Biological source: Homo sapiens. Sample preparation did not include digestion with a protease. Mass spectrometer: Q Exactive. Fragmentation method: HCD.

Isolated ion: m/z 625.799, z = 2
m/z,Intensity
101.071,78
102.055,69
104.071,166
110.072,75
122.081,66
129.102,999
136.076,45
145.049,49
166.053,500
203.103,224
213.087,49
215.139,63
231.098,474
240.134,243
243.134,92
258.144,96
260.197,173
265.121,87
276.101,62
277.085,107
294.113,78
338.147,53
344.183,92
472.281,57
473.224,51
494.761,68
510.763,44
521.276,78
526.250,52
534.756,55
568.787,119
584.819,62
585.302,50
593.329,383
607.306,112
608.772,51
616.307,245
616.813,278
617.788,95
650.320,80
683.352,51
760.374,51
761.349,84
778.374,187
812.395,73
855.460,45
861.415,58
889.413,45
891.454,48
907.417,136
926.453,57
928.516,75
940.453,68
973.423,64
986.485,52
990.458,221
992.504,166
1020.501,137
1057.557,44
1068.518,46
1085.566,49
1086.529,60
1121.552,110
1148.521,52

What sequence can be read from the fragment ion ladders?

A precursor at m/z 625.799 with charge 2+ means a neutral mass of 1249.583 Da.

y series | from C-terminus | start H2O + H+ (19.018):
y1 166.053: +147.035 = M(+15.99)
y2 265.121: +99.068 = V
y4 521.276: +256.155 = a gap, perhaps K + Q
y5 650.320: +129.044 = E
y6 778.374: +128.054 = Q
y7 907.417: +129.043 = E
y8 1020.501: +113.084 = L/I
From the final y ion to the full peptide (MH+): 230.09 = a gap, perhaps E + T, or M + V

b ions: N-terminus first, starting mass one proton (1.007):
b2 231.098: +230.091 = a gap, perhaps E + T, or M + V
b3 344.183: +113.085 = L/I
b4 473.224: +129.041 = E
b? 986.485: +513.261 = a stretch of undetermined residues
Last b -> MH+ - H2O (whole peptide): 246.10 = a gap, perhaps M(+15.99) + V

Together the steps give (230.091 Da)LEQE(256.155 Da)VM(+15.99), with each open stretch written as its mass. I and L are not distinguished.

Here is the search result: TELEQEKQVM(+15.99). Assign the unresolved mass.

230.091 Da is TE, whose residues add up to 230.090.
256.155 Da is KQ, whose residues add up to 256.154.
Its calculated mass is 1249.586 Da, and the precursor gives 1249.583.

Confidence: 99%
Explained peaks: [(166.053, "y1 +M(+15.99)"), (265.121, "y2 +V"), (521.276, "y4 +KQ"), (650.320, "y5 +E"), (778.374, "y6 +Q"), (907.417, "y7 +E"), (1020.501, "y8 +L"), (510.763, "y8^2+"), (231.098, "b2 +TE"), (344.183, "b3 +L"), (473.224, "b4 +E"), (986.485, "b8"), (760.374, "y6-18"), (761.349, "y6-17"), (889.413, "y7-18"), (213.087, "b2-18"), (1068.518, "b9-17"), (534.756, "b9-17^2+"), (203.103, "a2"), (101.071, "immonium Q"), (102.055, "immonium E")]
Probable second peptide in the scan: KETIM(+15.99)NQEKL, 2+, precursor 625.33. Ions: b2 258.144, y2 260.197, b7 861.415, b8 990.458, y8 992.504, y9 1121.552